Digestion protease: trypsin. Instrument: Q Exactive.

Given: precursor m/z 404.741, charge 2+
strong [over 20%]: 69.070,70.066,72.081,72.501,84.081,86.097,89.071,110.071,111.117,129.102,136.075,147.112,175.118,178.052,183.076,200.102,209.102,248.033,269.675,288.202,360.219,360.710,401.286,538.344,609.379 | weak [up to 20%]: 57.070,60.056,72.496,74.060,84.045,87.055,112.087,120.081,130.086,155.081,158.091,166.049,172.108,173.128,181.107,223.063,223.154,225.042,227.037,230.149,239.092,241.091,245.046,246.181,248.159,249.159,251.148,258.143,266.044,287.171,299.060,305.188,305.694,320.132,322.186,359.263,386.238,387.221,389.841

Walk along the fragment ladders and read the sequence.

Precursor (2+) at m/z 404.741: neutral mass 807.467 Da.

y ladder as read from the C-terminus, with water plus a proton (19.018) as the base:
y1 175.118: +156.100 = R
y2 288.202: +113.084 = L/I
y3 401.286: +113.084 = L/I
y4 538.344: +137.058 = H
y5 609.379: +71.035 = A
Taking the last y ion from MH+ leaves 199.10 = perhaps A + Q (order unknown)

Partial sequence: [199.10]AHLLR. L is written for L/I.

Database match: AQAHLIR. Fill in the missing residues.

The gap of 199.10 is AQ, calculated 199.096.
Total: 807.472 Da calculated, 807.467 Da from the precursor.

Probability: 0.99
Peak labels: {"immonium Q-NH3": 84.045, "immonium L/I": 86.097, "immonium H": 110.071, "immonium R-NH3": 112.087, "y(1)-NH3": 158.091, "a(2)": 172.108, "y(1)": 175.118, "internal AH-CO": 181.107, "b(2)-NH3": 183.076, "b(2)": 200.102, "internal AH": 209.102, "internal HL-CO": 223.154, "internal HL": 251.148, "y(4) 2+": 269.675, "y(2)": 288.202, "internal AHL": 322.186, "y(6)-NH3 2+": 360.710, "y(3)": 401.286, "y(4)": 538.344, "y(5)": 609.379}